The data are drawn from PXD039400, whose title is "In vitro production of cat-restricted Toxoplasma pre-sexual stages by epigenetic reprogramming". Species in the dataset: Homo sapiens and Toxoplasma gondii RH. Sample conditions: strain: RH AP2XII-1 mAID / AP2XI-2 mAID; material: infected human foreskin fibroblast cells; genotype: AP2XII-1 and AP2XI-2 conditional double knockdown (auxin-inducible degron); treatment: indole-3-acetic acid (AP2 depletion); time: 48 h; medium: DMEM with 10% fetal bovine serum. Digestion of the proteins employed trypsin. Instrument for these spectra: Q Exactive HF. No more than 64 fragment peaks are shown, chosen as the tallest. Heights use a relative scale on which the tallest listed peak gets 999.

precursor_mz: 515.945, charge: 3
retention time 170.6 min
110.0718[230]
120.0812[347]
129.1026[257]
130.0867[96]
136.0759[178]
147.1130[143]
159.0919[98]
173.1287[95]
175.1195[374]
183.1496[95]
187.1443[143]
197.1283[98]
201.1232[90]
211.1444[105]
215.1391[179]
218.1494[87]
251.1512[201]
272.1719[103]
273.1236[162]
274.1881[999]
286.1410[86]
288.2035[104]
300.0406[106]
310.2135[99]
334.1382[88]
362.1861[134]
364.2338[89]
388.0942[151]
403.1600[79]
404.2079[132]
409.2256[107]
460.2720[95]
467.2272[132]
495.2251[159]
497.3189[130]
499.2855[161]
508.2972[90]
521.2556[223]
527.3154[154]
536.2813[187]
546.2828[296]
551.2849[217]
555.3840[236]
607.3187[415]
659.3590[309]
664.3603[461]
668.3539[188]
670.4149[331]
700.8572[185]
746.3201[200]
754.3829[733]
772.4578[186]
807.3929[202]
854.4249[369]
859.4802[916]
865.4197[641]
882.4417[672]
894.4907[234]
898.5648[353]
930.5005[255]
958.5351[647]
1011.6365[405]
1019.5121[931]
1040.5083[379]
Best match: TM(+15.99)EPLVSILHAYR 99%
Mods: oxidation on M2
Chemical formula: C69H112N18O20S
Share of listed intensity explained: 22%
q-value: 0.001
Protein match: Sec23/Sec24 helical domain-containing protein (BN1205_067577, V4YX08)
Organism: Toxoplasma gondii
Measured neutral mass: 1544.813 Da
Residues the ladder does not order: T1-L5, A11-Y12
Ions assigned:
* 110.07 = H immonium
* 136.08 = Y immonium
* 175.12 = y1
* 310.21 = PLV internal
* 364.23 = ILH internal
* 409.23 = y3
* 527.32 = y9-H2O++
* 546.28 = y4
* 659.36 = y5
* 772.46 = y6
* 859.48 = y7
* 958.54 = y8